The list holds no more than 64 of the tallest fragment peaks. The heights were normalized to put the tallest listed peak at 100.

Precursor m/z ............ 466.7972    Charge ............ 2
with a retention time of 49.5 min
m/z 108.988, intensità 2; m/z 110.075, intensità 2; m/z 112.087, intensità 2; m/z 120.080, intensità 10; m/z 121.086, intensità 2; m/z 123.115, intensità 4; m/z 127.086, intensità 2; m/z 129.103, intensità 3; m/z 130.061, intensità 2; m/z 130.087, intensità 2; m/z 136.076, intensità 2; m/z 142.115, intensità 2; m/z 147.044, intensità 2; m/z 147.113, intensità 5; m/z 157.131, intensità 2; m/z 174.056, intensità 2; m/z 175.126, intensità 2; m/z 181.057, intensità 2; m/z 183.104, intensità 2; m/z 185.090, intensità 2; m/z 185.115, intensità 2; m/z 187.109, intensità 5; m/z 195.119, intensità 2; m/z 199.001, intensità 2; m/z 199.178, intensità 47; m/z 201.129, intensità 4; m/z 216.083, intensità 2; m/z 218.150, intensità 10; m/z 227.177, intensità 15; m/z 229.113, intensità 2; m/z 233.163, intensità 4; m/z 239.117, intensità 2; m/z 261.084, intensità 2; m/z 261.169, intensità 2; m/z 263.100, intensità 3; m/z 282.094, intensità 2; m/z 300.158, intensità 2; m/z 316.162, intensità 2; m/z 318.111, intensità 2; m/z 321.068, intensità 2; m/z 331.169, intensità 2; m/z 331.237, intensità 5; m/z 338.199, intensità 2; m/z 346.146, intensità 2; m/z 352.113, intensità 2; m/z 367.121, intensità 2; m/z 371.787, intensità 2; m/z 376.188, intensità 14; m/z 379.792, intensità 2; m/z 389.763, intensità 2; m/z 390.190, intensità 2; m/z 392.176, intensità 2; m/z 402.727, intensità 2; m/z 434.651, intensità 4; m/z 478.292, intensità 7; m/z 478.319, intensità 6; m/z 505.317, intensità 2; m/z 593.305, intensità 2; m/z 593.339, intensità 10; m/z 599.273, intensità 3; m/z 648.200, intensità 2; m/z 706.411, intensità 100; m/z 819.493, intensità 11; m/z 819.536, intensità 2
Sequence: LIIDFIAK (98%)
Mods: none | Formula: C46H77N9O11 | Matched intensity: 67% | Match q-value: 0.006 | Stretches of unproven order: D4-F5
Ion assignments: 706.411: y6, 199.178: a2, 227.177: b2, 376.188: internal IDF, 819.493: y7, 120.080: Imm-F, 218.150: y2, 593.339: y5, 147.113: y1, 331.237: y3, 129.103: y1-H2O, 130.087: y1-NH3

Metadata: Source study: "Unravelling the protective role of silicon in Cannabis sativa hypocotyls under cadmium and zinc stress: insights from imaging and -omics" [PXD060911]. The sample was sourced from Cannabis sativa. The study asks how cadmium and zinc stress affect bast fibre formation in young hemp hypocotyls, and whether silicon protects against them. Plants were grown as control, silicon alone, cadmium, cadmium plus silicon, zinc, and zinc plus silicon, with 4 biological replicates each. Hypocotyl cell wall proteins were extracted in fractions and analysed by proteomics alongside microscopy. Digestion enzyme: trypsin. The instrument in this experiment was TripleTOF 6600; ions were fragmented by CID.